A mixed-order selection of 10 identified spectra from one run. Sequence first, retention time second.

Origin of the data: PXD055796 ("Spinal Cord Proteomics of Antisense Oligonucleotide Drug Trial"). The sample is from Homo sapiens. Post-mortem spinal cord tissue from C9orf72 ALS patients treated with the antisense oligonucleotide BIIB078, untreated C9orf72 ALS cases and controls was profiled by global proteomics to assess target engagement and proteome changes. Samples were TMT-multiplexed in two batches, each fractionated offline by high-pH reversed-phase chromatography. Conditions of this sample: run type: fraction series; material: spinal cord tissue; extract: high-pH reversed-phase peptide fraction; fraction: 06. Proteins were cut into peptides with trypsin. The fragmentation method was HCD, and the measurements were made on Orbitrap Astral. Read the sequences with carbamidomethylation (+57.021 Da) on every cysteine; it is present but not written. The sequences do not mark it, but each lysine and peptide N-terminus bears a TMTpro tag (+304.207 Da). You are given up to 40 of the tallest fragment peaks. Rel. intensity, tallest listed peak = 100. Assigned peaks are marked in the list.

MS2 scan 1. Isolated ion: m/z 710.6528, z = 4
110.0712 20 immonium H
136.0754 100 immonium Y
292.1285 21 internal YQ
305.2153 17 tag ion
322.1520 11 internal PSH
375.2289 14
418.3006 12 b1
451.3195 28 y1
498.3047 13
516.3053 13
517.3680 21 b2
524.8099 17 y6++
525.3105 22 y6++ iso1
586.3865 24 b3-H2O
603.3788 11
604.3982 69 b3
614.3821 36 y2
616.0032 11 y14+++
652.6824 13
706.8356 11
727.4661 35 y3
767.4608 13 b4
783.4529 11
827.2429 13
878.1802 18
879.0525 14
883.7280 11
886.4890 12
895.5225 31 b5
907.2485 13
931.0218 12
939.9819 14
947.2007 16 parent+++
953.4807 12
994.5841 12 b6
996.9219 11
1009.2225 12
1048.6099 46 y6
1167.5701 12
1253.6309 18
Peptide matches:
  IVSYQVIGEDNVAVPSHLYK | 99%
Retention time: 10.9 min

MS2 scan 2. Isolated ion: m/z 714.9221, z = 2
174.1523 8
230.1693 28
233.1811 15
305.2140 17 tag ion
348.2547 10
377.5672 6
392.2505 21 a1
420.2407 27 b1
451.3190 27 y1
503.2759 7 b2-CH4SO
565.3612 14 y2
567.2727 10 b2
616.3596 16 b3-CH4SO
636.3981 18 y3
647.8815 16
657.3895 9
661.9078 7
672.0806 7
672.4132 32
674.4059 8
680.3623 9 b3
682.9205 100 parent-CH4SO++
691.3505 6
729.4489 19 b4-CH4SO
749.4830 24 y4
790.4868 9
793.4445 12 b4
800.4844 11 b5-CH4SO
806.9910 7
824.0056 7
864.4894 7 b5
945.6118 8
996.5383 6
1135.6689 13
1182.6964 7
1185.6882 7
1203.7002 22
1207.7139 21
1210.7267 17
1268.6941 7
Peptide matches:
  DM(ox)LLANK | 99%
Retention time: 4.6 min

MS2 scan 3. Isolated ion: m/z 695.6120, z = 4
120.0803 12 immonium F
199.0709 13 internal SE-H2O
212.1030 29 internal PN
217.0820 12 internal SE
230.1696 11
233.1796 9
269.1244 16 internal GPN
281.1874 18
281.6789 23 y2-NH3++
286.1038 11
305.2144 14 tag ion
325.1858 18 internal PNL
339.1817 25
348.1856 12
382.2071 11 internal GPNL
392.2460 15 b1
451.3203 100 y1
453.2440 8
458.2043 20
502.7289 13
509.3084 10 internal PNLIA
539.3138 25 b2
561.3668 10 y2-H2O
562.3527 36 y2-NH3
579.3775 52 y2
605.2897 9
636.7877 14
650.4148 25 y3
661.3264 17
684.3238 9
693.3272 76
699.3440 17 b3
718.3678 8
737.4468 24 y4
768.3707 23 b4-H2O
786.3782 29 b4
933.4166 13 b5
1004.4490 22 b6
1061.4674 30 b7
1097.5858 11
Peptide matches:
  SFCSM(ox)AGPNLIAIGSSESAQK | 99%
Retention time: 9.5 min

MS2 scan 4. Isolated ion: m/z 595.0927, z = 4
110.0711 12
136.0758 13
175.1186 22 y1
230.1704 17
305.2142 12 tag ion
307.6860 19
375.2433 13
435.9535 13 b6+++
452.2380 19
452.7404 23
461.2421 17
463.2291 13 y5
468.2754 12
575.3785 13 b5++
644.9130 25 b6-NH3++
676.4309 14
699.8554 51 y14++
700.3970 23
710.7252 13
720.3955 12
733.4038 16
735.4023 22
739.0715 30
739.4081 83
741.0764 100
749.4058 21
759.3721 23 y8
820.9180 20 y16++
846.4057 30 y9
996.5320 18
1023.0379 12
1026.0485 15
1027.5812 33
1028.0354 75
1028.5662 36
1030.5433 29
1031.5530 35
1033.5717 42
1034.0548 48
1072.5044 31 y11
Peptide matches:
  KLEGIRPESPAQGSGSR | 99%
Retention time: 2.3 min

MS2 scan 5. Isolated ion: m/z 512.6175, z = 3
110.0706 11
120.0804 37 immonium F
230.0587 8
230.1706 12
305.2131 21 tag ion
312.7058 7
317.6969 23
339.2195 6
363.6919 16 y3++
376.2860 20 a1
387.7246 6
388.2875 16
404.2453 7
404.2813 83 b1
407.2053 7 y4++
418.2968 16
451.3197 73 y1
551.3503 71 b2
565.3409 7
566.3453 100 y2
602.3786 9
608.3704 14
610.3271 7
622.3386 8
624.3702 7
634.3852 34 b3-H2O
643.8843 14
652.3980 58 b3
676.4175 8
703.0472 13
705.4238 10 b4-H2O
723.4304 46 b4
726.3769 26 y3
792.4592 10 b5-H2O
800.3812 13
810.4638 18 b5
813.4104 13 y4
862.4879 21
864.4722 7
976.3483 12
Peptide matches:
  VFTASCDK | 99%
Retention time: 4.5 min

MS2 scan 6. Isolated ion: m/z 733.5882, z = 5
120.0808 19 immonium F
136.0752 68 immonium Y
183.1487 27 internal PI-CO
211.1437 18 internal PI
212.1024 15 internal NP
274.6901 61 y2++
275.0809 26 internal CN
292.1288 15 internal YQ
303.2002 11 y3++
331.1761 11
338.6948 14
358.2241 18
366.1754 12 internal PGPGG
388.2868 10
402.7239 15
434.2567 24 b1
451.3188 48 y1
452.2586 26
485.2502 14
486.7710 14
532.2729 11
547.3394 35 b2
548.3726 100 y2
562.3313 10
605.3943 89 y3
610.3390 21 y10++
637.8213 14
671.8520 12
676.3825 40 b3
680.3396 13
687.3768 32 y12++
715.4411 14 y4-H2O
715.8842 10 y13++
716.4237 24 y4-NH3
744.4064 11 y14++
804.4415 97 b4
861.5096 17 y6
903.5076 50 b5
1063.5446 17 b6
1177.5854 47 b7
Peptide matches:
  ELEQVCNPIISGLYQGAGGPGPGGFGAQGPK | 99%
Retention time: 13.5 min

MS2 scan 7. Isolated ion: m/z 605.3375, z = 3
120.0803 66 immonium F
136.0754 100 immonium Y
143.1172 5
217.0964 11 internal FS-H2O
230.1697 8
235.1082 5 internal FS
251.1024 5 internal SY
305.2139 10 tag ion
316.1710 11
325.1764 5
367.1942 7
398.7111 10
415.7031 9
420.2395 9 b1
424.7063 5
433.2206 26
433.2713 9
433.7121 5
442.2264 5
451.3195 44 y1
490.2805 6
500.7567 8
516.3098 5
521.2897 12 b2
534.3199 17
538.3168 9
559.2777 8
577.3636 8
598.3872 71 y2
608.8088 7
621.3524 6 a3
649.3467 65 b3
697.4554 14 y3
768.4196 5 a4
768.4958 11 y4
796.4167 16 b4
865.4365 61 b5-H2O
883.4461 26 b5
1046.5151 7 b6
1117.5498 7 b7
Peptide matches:
  DTQFSYAVFK | 99%
Retention time: 9.4 min

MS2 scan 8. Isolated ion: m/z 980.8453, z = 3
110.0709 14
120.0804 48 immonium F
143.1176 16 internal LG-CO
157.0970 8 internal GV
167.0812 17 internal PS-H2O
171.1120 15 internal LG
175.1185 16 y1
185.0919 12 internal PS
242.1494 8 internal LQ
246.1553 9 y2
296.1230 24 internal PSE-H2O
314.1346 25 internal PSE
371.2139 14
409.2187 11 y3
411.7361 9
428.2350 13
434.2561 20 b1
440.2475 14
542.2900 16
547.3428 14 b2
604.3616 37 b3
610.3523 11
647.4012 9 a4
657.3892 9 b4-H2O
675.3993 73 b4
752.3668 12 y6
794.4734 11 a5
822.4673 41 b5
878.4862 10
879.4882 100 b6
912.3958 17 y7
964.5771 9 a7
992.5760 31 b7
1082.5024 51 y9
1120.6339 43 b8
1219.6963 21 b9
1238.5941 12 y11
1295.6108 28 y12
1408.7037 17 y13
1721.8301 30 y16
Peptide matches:
  ELGAFGLQVPSELGGVGLCNTQYAR | 99%
Retention time: 14.1 min

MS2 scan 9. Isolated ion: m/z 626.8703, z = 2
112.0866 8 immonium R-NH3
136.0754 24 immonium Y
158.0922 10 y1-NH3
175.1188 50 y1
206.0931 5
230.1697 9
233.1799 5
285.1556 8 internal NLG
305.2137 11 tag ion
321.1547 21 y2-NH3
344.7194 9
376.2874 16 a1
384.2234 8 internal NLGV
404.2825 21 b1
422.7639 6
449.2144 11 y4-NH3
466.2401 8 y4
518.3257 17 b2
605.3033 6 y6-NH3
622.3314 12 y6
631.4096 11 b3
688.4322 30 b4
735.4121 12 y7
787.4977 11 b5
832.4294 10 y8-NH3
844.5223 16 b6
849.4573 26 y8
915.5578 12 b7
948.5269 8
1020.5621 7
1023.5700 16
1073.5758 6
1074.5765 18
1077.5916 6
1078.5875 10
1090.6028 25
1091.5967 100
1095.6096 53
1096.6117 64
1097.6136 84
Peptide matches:
  VNLGVGAYR | 99%
Retention time: 4.9 min

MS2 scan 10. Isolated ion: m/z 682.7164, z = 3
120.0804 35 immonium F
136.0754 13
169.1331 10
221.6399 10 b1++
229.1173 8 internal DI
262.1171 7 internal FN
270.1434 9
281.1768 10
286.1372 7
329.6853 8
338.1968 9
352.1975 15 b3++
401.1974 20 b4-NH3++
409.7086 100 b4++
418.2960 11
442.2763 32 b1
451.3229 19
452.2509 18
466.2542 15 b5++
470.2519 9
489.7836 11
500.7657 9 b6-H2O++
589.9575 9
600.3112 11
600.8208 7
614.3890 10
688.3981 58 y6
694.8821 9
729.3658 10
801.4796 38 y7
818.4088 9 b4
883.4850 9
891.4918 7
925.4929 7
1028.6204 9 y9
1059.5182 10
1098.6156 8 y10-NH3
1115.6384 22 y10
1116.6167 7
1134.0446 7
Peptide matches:
  HFNDISNLIASEIIR | 99%
Retention time: 12.8 min